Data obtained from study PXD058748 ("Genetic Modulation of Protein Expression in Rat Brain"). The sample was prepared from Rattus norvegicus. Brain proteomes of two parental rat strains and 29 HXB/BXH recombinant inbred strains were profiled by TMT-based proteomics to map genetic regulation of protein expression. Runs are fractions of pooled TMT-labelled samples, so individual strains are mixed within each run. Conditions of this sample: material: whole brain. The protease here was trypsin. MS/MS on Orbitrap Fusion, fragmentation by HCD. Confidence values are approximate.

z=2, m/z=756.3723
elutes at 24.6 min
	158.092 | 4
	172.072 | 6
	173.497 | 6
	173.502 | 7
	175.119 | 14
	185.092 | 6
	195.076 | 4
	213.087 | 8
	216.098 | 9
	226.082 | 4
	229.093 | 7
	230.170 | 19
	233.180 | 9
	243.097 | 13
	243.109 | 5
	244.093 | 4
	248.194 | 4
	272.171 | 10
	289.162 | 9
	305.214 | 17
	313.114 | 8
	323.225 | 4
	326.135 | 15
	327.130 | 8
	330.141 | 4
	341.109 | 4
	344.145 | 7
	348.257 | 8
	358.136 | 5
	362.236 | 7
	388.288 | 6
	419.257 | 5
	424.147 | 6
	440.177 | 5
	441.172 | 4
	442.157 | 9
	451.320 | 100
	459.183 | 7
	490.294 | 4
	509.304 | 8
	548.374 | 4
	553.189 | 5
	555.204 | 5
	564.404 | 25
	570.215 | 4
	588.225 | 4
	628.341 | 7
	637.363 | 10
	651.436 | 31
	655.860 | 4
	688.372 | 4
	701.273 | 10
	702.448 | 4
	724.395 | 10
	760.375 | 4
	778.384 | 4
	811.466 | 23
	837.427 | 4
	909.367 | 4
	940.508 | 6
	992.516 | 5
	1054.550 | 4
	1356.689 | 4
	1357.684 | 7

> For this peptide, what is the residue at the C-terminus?
It is lysine (K).

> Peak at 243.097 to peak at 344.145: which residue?
For a gap of 101.048, the match is threonine (T), with residue mass 101.048.

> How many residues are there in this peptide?
Residues: 10.

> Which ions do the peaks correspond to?
451.320 y1 | 564.404 y2 | 651.436 y3 | 811.466 y4 | 940.508 y5 | 1054.550 y6 | 243.097 b2 | 344.145 b3 | 701.273 b6 | 326.135 b3-H2O | 440.177 b4-H2O | 555.204 b5-NH3 | 216.098 int(TN) | 226.082 int(NE-H2O) | 229.093 int(NN) | 244.093 int(NE) | 330.141 int(TNN) | 358.136 int(NNE) | 459.183 int(ETNN) | 305.214 cleaved tag

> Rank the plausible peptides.
(ac)-AETNNEC(cam)SIK(tmtpro), firm, 99%